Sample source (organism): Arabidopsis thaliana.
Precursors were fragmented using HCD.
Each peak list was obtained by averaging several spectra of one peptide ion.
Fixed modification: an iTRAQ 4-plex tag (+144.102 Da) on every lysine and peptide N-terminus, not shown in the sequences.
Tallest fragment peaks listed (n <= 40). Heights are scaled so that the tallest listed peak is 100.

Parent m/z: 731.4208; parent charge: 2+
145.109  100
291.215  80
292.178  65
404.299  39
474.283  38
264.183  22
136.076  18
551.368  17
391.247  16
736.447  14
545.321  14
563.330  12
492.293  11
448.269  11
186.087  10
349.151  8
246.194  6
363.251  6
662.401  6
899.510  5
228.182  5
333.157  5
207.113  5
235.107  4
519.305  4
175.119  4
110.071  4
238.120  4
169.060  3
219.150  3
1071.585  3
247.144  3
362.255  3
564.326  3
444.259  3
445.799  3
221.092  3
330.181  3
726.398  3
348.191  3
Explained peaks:
291.215  y1 +K
404.299  y2 +L
551.368  y3 +F
736.447  y5 +GQ
899.510  y6 +Y
292.178  b1 +F
391.247  b2 +V
492.293  b3 +T
563.330  b4 +A
726.398  b5 +Y
662.401  y4-NH3
474.283  b3-H2O
545.321  b4-H2O
264.183  a1
363.251  a2
186.087  int. GQ
207.113  int. AY-CO
221.092  int. YG
235.107  int. AY
333.157  int. GQF
349.151  int. YGQ
136.076  Y immonium
145.109  whole tag
564.326  b4 isotope
Peptide: FVTAYGQFLK
Probability: 0.99
Mods: only the fixed ones
Elemental formula: C66[13C]6H108N14[15N]2O16
Theoretical neutral mass: 1460.8271 Da
Backbone bonds with an ion: 8 of 9
From protein: Glycerate dehydrogenase HPR, peroxisomal (HPR, Q9C9W5)
Taxon: Arabidopsis thaliana
Order not fixed by the main ion series: G6-Q7